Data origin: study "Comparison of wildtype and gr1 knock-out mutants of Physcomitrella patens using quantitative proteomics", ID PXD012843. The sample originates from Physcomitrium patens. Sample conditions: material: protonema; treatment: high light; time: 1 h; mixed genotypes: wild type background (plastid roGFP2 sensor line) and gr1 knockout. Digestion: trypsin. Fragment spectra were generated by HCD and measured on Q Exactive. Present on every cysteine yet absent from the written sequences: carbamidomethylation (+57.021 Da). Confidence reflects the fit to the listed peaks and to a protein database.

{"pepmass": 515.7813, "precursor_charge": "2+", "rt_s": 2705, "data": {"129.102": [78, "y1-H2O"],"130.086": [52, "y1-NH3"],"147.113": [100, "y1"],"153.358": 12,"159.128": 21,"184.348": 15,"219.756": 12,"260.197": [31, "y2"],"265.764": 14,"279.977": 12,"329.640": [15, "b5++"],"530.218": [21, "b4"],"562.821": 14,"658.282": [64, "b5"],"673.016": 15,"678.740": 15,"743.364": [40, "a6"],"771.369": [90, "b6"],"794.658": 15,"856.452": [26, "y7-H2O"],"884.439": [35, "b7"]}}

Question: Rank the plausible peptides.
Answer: RDEEQLLK (prob. 95%)

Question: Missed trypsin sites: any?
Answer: Missed sites: 1, after R1.

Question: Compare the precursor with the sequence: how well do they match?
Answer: The calculated m/z comes out at 515.7800, for an error of +2.5 ppm.

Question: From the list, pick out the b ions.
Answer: b4, b5, b6 and b7.

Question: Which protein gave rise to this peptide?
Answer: VDE lipocalin domain-containing protein (LOC112279974, A0A2K1KUF6), residues 472 to 479.